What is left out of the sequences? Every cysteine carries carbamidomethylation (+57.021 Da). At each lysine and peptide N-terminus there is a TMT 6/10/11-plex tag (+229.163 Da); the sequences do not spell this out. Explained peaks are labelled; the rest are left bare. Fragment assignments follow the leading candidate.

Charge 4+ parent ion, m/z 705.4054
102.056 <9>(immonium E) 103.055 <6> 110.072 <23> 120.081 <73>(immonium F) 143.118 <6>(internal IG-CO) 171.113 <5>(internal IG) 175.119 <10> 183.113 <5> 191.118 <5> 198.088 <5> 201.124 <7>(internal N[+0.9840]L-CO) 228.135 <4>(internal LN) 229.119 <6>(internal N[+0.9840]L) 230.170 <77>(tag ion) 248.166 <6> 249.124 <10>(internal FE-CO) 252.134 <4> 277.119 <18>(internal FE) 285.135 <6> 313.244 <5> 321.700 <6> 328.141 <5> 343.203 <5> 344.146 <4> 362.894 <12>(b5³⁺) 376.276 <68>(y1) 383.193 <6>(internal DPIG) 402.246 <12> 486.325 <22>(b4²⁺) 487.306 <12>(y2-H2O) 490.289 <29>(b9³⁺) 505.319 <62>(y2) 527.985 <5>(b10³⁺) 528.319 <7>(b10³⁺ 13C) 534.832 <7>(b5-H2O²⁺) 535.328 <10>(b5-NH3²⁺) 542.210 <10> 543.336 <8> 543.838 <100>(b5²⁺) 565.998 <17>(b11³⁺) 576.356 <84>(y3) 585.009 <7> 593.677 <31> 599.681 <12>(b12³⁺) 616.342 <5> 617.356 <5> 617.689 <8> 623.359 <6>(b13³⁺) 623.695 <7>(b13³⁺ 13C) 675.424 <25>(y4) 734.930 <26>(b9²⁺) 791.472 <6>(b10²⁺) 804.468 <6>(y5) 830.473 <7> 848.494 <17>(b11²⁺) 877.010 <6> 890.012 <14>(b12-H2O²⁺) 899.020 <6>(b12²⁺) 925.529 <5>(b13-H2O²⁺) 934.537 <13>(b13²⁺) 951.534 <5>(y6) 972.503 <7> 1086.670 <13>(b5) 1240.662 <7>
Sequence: LRKDDPIGN[+0.9840]LNTAFEVAEK (highly likely)
PTMs: deamidation on N9
Elemental formula: C117[13C]12H211N28[15N]3O38
Mass error: +2.8 ppm
Bonds covered: 12 of 18
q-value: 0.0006
Organism: Mus musculus
Observed mass: 2817.592 Da
Stretches of unproven order: L1-D4, P6-N9

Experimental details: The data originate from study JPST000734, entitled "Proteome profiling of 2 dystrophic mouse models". The sample under study is from Mus musculus. Experimental condition: strain: C57BL/6 background; material: tibialis anterior muscle; health: mixed: healthy and Duchenne muscular dystrophy models; time: 16 weeks of age; multiplexed genotypes: wild type, mdx, mdx52 (3 mice each); fraction: IEF fraction 46. The peptides result from digestion with trypsin. Spectra from Q Exactive, fragmentation method HCD.